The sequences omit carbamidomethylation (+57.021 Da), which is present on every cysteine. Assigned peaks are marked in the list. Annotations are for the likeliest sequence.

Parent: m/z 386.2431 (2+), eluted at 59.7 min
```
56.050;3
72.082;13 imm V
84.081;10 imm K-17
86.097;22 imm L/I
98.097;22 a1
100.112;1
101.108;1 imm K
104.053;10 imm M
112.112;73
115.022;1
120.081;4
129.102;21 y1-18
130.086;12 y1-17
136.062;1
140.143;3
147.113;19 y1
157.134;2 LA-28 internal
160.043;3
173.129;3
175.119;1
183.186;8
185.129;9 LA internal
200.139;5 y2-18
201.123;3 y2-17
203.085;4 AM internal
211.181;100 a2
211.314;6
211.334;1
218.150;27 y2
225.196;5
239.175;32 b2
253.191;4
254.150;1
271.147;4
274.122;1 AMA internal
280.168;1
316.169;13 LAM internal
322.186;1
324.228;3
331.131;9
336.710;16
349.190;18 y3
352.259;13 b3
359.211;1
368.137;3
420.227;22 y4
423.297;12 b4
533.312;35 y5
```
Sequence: (+26.02)-VLLAMAK - strong, 85%
Error: -1.0 ppm; Share of listed intensity explained: 73%; Cleavages seen: 5 of 6; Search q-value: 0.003; Observed mass: 770.472 Da; Order not fixed by the main ion series: V1-L2

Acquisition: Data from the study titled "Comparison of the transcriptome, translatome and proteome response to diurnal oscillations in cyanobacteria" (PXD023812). organism=Synechocystis sp. PCC 6803 substr. GT-I. Recorded for this sample: strain: PCC 6803 substrain GT-I; material: cells; medium: BG-11; setting: turbidostat photobioreactor, artificial day-night light regime, 7% CO2. The protease used was trypsin. The instrument was Q Exactive HF, and the fragmentation method was HCD.